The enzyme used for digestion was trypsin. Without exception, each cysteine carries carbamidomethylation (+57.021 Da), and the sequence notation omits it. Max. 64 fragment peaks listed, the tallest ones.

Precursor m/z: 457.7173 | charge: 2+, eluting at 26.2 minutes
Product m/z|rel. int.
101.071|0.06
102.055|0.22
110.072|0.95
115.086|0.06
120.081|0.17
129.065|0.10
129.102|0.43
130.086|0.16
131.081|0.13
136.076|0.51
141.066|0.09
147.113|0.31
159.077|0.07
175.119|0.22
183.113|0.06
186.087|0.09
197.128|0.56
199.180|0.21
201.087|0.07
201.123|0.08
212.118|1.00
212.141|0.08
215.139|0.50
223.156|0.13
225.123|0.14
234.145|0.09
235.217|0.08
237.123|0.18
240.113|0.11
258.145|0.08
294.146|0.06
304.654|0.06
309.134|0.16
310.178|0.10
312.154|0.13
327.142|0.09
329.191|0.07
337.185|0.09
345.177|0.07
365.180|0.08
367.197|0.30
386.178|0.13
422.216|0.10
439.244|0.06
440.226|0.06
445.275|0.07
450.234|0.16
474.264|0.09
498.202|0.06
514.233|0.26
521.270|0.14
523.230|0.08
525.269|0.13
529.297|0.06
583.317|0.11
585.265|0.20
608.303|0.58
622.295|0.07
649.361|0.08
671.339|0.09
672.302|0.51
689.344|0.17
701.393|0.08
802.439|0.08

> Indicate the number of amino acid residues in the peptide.
8 amino acid residues.

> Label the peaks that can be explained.
mz,ion
147.113,y1
310.178,y2
367.197,y3
514.233,y4
585.265,y5
672.302,y6
129.102,y1-H2O
130.086,y1-NH3
450.234,y4-CH4SO
521.270,y5-CH4SO
608.303,y6-CH4SO
225.123,b2-H2O
312.154,b3-H2O
102.055,a1
215.139,a2
136.076,imm. Y

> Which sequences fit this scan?
ELSAM[Oxidation]GYK [99%]